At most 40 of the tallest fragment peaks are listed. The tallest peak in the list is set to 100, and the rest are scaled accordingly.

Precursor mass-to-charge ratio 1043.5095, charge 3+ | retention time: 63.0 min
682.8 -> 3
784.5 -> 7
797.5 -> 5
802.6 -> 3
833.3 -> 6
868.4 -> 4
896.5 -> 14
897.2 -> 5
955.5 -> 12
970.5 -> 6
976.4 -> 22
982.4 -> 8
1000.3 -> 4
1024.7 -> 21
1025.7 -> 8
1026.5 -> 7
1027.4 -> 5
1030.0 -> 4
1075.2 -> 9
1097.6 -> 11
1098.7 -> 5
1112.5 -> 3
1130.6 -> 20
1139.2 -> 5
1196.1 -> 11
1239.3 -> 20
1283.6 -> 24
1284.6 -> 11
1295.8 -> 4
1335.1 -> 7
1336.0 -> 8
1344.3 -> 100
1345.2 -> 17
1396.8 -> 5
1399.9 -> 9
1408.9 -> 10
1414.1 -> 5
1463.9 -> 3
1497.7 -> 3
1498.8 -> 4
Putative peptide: IAQEPISLQTPIGDEGDTHFGDFIEDKR (prob. 90%)
Mods: none
Chemical formula: C137H210N36O48
Monoisotopic mass: 3127.5098 Da
Precursor mass error: -1.0 ppm
Explained intensity: 53%
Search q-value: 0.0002
Measured neutral mass: 3127.507 Da
Residues whose order the peaks leave open: I1-Q3, S7-L8, P11-D14, E15-D17, T18-R28
Peak annotations:
* 682.8 = y11++
* 833.3 = y14++
* 896.5 = y24+++
* 976.4 = y17++ or y26-H2O+++
* 1024.7 = y18++
* 1075.2 = y19++
* 1139.2 = y20++
* 1239.3 = y22++
* 1295.8 = y23++
* 1335.1 = y24-H2O++
* 1344.3 = y24++
* 1399.9 = y25-H2O++
* 1408.9 = y25++

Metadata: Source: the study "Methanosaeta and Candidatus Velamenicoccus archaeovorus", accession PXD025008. Sample conditions: run type: fraction series; organism: Methanosaeta and Candidatus Velamenicoccus archaeovorus (enrichment culture); material: cells; medium: methanogenic medium with limonene as carbon source; extract: 10 000 S pellet (10kS cells); fraction: gel slice 01. The proteins had been digested by trypsin. Which instrument and fragmentation? LTQ Orbitrap Velos and CID. Fragment masses are of low resolution, good to about 0.5 m/z.